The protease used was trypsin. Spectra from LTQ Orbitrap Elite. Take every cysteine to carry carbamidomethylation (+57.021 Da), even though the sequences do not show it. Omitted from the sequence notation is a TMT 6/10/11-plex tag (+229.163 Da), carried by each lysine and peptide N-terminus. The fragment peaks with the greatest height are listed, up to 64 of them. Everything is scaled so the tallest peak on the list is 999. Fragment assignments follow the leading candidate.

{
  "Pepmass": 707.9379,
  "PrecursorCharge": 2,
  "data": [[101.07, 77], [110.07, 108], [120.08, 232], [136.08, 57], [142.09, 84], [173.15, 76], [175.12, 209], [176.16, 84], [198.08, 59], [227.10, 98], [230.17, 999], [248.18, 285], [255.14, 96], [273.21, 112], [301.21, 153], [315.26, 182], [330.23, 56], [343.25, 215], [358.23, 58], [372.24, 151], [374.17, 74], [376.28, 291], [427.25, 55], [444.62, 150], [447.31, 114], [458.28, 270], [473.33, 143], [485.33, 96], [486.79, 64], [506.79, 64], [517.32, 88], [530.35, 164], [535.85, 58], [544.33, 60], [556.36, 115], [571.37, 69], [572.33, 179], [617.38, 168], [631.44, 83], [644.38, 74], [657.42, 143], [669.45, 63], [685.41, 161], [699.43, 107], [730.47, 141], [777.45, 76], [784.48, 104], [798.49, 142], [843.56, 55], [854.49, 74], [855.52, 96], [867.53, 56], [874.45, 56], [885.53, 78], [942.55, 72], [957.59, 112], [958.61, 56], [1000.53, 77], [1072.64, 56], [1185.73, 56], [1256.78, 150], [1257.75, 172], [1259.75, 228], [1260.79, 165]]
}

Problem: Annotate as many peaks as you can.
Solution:
376.28	y1 +K
473.33	y2 +P
530.35	y3 +G
617.38	y4 +S
730.47	y5 +L
957.59	y7 +NI
343.25	b1 +L
458.28	b2 +D
572.33	b3 +N
685.41	b4 +I
798.49	b5 +L
942.55	b7 +SG
315.26	a1
544.33	a3
657.42	a4
230.17	whole tag

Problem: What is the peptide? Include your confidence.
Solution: LDNILSGPK
Confidence: confident, 99%
Competing matches: none

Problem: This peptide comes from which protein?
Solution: DENN domain containing 4C (Dennd4c, A0ABK0L1E9), residues 1392 to 1400; the same sequence is also encoded elsewhere (other genes: 1).

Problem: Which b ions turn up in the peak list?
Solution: b1, b2, b3, b4, b5 and b7.